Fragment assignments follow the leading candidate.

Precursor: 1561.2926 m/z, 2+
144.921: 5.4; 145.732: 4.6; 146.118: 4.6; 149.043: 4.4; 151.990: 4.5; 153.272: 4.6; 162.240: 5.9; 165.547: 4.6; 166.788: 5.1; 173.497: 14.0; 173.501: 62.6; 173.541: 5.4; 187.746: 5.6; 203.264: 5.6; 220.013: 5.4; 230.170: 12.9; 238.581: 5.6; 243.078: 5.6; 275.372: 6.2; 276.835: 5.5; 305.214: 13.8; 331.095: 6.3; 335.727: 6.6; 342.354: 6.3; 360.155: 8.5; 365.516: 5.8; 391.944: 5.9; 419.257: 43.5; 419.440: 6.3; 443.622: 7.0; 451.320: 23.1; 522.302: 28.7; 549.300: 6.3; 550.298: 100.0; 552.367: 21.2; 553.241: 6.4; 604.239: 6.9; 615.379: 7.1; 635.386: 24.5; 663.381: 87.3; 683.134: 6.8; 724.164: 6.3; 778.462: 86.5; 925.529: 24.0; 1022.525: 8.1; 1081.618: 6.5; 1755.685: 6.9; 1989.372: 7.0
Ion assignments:
305.214 → tag ion
360.155 → int. PFD
419.257 → b1
451.320 → y1
522.302 → a2
550.298 → b2
552.367 → y2
635.386 → a3
663.381 → b3
778.462 → y4
925.529 → y5
1022.525 → b6
Leading candidate: [TMTpro]-NMIPFDQM[Oxidation]TIDDLNEVFPETK[TMTpro] (prob. 90%)
Molecular formula: C126[13C]14H219N27[15N]4O44S2
Calculated monoisotopic mass: 3120.5645 Da
Error: +2.0 ppm
Explained intensity: 62%
Bonds covered: 8 of 20
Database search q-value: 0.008
Taxon: Rattus norvegicus
Measured neutral mass: 3120.571 Da

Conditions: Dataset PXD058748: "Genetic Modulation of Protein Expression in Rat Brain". Sampled organism(s): Rattus norvegicus. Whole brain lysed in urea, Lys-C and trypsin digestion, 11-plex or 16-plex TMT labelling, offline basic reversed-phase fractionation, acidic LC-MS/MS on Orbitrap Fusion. Sample details: material: whole brain. The peptides come from proteins digested with trypsin. MS2 spectra: HCD, acquired on Orbitrap Fusion.